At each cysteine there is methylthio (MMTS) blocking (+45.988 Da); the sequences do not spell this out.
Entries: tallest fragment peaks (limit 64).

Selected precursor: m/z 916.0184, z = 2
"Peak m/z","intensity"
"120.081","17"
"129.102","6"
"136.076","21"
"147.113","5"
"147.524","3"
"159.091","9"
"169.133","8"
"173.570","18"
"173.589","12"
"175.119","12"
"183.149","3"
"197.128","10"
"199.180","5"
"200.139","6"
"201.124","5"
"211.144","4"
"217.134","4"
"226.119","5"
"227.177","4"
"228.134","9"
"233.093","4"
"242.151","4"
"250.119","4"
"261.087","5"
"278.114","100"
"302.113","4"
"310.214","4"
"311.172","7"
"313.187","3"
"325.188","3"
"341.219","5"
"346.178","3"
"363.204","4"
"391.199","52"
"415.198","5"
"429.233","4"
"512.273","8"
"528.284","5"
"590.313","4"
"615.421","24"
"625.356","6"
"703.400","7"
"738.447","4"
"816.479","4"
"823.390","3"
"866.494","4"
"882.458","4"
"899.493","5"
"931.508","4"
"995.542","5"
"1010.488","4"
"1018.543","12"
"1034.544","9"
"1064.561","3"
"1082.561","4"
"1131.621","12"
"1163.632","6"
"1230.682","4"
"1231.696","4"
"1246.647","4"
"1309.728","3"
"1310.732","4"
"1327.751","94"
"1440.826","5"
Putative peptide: YNIIPVLSDILQESVK 0.99
PTMs: none
Elemental formula: C84H139N19O26
Backbone bonds with an ion: 11 of 15
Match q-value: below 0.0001
Protein match: V-type proton ATPase subunit H (Atp6v1h, Q8BVE3)
Neutral mass: 1830.022 Da
Stretches of unproven order: Y1-N2, Q12-V15
Labelled peaks: y1-H2O at 129.102, imm(Y) at 136.076, y1 at 147.113, internal-PV-CO at 169.133, internal-IP-CO at 183.149, internal-PV at 197.128, internal-II-CO at 199.180, internal-NI-CO at 200.139, internal-LS at 201.124, internal-IP at 211.144, internal-II at 227.177, internal-NI at 228.134, internal-LQ at 242.151, a2 at 250.119, b2-NH3 at 261.087, b2 at 278.114, internal-IPV at 310.214, internal-NII at 341.219, a3 at 363.204, b3 at 391.199, internal-LSDI at 429.233, internal-PVLSD at 512.273, y5 at 590.313, internal-PVLSDI at 625.356, y6 at 703.400, y7 at 816.479, y8 at 931.508, y9 at 1018.543, y10 at 1131.621, y11 at 1230.682, y11 isotope at 1231.696, y12-H2O at 1309.728, y12-NH3 at 1310.732, y12 at 1327.751, y13 at 1440.826

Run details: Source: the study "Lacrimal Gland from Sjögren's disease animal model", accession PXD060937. This sample is of Mus musculus origin. Proteins were digested with trypsin. The instrument was Orbitrap Fusion ETD, and the fragmentation method was HCD.